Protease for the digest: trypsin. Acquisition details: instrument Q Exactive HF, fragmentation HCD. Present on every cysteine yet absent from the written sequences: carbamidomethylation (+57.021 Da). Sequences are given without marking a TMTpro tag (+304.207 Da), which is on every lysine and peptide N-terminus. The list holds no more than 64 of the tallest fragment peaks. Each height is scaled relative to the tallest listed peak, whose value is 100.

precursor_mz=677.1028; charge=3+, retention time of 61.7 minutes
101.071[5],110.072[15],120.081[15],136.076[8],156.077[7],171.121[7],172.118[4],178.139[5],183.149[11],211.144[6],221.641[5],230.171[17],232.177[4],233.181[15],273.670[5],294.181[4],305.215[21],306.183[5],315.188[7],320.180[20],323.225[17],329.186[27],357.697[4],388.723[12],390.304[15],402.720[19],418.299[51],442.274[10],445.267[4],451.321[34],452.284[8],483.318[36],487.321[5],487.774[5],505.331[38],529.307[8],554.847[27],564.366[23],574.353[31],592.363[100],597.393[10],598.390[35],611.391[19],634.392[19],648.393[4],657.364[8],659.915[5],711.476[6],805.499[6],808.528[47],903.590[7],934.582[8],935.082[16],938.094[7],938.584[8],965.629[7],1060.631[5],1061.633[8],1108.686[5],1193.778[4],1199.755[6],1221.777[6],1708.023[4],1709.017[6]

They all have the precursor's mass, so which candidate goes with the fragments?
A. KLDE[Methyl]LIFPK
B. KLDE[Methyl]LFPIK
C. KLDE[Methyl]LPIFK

C
Matches among the b and y ions: 8 for A, 8 for B and 11 for C.

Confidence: probable
Annotation: 808.528 y4+, 483.318 b3++, 598.390 y2+, 451.321 y1+, 554.847 b4++, 305.215 tag ion, 611.391 b5++, 120.081 immonium F, 965.629 b3+, 711.476 y3+, 1221.777 b5+, 1108.686 b4+, 659.915 b6++, 1193.778 a5+